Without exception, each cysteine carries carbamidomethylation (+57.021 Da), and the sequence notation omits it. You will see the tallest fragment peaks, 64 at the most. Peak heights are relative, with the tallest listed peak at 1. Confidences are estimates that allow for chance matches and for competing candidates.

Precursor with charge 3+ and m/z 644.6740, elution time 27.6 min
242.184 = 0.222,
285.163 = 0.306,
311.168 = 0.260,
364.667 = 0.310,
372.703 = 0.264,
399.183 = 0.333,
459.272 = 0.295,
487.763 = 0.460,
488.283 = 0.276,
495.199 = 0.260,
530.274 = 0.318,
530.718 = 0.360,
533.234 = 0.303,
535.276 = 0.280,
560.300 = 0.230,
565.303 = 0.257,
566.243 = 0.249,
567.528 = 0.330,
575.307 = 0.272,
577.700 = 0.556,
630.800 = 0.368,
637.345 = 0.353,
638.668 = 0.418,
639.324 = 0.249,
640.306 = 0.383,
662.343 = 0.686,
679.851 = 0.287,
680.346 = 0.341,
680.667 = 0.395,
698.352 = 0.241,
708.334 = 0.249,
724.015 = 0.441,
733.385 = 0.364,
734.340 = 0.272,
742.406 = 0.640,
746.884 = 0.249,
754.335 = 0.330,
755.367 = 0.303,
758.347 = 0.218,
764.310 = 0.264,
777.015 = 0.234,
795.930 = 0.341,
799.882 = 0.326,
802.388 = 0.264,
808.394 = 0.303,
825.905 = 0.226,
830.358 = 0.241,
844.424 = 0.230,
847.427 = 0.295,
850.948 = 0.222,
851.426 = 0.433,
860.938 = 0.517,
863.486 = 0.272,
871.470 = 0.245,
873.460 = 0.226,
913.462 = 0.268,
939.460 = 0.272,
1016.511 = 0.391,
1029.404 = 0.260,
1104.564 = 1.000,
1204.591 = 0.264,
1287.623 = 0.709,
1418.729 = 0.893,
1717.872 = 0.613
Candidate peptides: {"TIEGLKADEKNASSIAER": "probable, 90%"}
Calculated mass: 1930.9960 Da; Intensity explained: 20%; Cleavages seen: 7 of 17; Measured neutral mass: 1931.000 Da; Order not shown by the fragments: T1-I2, E3-L5, K6-D8, E9-K10, I15-R18
Labelled peaks:
ion	m/z
y10	1104.564
y13	1418.729
y6	662.343
y16	1717.872
precursor-H2O 3+	638.668
y7	733.385
y8	847.427
y4	488.283

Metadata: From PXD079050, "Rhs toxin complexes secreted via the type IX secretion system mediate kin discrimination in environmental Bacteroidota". The sample was taken from Chryseobacterium nematophagum. Conditions of this sample: material: culture supernatant (secreted proteins); genotype: wild type; time: overnight culture; extract: TCA precipitation. Digested with trypsin. Instrument = timsTOF HT.